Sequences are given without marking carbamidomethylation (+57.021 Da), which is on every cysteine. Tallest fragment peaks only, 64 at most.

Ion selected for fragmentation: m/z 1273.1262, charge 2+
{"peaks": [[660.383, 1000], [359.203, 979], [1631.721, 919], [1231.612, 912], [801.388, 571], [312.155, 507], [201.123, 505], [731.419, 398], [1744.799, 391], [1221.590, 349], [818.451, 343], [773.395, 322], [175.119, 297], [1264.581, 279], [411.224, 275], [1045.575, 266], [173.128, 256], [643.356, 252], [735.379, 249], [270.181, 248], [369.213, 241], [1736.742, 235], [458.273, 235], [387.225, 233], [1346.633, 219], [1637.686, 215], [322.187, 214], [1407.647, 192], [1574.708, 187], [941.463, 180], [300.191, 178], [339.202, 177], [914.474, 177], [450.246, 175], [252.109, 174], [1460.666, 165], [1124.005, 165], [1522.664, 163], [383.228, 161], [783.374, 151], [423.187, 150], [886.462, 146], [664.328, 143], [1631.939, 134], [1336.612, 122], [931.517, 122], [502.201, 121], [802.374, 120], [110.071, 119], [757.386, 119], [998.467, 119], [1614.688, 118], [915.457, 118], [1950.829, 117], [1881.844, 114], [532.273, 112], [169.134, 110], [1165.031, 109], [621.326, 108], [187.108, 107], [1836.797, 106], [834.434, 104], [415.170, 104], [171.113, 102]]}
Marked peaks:
mz,ion
175.119,y1 +R
322.187,y2 +F
450.246,y3 +Q
660.383,y5 +PL
731.419,y6 +A
818.451,y7 +S
1045.575,y9 +NL
941.463,y17^2
201.123,b2 +SI
300.191,b3 +V
387.225,b4 +S
664.328,b6 +YN
801.388,b7 +H
914.474,b8 +L
643.356,y5-NH3
369.213,b4-H2O
532.273,b5-H2O
783.374,b7-H2O
173.128,a2
773.395,a7
339.202,internal PLQ
415.170,internal YNH
502.201,internal SYNH
110.071,immonium H
Sequences that fit:
1) SIVSYNHLGNNDGENLSAPLQFR - confident, 99%
Elemental formula: C110H169N33O37
Share of listed intensity explained: 41%
Source protein: Inositol-3-phosphate synthase 1 (ISYNA1, Q9NPH2)
Protein's organism: Homo sapiens
Precursor neutral mass: 2544.238 Da

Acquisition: Organism of origin: Homo sapiens. Experimental condition: clinical group: histologically normal; time: fetal; material: placenta; extract: basic reversed-phase peptide fractionation; method: basic reversed-phase fractionation, LTQ Orbitrap Elite; fraction: 18. For these spectra the fragmentation method was HCD.